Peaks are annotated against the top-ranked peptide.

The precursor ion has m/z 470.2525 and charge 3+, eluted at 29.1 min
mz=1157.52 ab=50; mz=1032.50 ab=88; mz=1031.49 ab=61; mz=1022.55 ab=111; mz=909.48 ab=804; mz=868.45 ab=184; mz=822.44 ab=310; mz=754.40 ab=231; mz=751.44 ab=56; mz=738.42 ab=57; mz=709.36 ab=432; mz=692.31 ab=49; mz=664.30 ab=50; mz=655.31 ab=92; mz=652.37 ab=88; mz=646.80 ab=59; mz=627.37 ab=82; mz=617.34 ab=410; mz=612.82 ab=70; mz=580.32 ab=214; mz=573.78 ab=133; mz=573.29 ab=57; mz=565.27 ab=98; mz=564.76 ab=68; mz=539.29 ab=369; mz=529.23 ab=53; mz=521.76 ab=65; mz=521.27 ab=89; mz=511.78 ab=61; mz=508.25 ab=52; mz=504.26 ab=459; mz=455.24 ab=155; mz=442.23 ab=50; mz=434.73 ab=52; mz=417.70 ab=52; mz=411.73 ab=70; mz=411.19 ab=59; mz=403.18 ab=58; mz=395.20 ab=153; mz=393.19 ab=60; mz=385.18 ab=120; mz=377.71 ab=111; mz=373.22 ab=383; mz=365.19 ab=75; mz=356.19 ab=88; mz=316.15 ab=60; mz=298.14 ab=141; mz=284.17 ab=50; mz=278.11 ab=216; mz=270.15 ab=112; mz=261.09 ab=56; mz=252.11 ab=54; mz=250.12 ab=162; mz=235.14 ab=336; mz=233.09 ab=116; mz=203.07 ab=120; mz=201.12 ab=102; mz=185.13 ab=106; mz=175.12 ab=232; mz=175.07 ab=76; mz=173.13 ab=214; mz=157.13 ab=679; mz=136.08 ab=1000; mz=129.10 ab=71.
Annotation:
* 136.08 = imm Y
* 157.13 = a2
* 173.13 = int. SL-CO
* 175.07 = int. DS-CO
* 175.12 = y1
* 185.13 = b2
* 201.12 = int. SL
* 203.07 = int. DS
* 298.14 = int. IDS-H2O
* 316.15 = int. IDS
* 395.20 = y3
* 403.18 = int. DSLS
* 411.73 = y6^2+
* 455.24 = y7^2+
* 511.78 = y8^2+
* 580.32 = y4
* 612.82 = y10^2+
* 709.36 = y5
* 822.44 = y6
* 909.48 = y7
* 1022.55 = y8
Putative peptide: AIDSLSIEK(cam)GYR
Posterior probability: 0.75
Close rivals: nothing close

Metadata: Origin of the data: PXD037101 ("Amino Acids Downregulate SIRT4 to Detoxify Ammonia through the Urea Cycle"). Species sampled: Mus musculus. Sample conditions: material: liver; extract: carbamyl-lysine peptide immunoenrichment. Proteolysis: trypsin. Spectra were recorded on Orbitrap Fusion Lumos using HCD fragmentation.